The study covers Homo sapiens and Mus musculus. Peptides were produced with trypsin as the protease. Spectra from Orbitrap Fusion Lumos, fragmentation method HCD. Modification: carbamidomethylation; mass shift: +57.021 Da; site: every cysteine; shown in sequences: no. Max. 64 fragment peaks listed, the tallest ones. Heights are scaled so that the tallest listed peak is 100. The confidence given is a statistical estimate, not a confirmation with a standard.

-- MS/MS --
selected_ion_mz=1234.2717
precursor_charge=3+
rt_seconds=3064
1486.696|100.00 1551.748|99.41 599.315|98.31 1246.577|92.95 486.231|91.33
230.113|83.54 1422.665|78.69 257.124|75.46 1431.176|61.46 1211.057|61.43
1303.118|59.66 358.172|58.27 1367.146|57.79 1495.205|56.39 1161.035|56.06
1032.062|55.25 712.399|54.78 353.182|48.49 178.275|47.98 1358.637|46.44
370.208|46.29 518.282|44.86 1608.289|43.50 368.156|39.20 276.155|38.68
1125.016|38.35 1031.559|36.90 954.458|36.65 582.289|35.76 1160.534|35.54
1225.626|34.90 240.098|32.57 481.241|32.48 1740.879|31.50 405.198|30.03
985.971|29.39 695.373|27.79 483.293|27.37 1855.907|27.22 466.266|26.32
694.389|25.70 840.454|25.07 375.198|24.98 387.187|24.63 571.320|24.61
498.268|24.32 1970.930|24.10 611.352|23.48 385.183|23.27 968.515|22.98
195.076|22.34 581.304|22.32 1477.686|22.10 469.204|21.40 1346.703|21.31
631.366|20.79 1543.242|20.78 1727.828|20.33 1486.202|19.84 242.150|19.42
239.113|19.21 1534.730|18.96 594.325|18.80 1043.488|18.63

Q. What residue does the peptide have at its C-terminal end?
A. Lysine, K.

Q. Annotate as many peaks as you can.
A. y2 +EK at 276.155, y3 +E at 405.198, y4 +L at 518.282, y5 +L at 631.366, y7 +CY at 954.458, y14 at 1740.879, y15 +D at 1855.907, y16 +D at 1970.930, y16++ at 985.971, y17++ +D at 1043.488, y18++ +Y at 1125.016, y19++ +A at 1160.534, y20++ +T at 1211.057, y21++ +A at 1246.577, y22++ +L at 1303.118, y23++ +Q at 1367.146, y24++ +Q at 1431.176, y25++ +Q at 1495.205, y26++ +L at 1551.748, y27++ +L at 1608.289, b2 +TQ at 230.113, b3 +Q at 358.172, b4 +Q at 486.231, b5 +L at 599.315, b6 +L at 712.399, b7 +Q at 840.454, b8 +Q at 968.515, y3-H2O at 387.187, y23-NH3++ at 1358.637, y24-NH3++ at 1422.665, y25-H2O++ at 1486.202, y25-NH3++ at 1486.696, y26-NH3++ at 1543.242, y29-NH3++ at 1727.828, b4-NH3 at 469.204, b5-H2O at 581.304, b5-NH3 at 582.289, b6-H2O at 694.389, b6-NH3 at 695.373, a5 at 571.320, int(QL) at 242.150, int(QQ) at 257.124, int(QQL) at 370.208, int(QQQ) at 385.183, int(QQLL) at 483.293, int(QQQL) at 498.268, y19++ 13C at 1161.035

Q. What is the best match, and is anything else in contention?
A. TQQQLLQQQLATAYDDDTTSLLRDCYLLEEK
Probability: 0.99

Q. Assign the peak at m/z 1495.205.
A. The peak at m/z 1495.205 comes from y25++, that is, the last 25 residues (QQQLATAYDDDTTSLLRDCYLLEEK), charge 2+.

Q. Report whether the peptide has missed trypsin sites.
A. Missed cleavage count: 1; located after R23.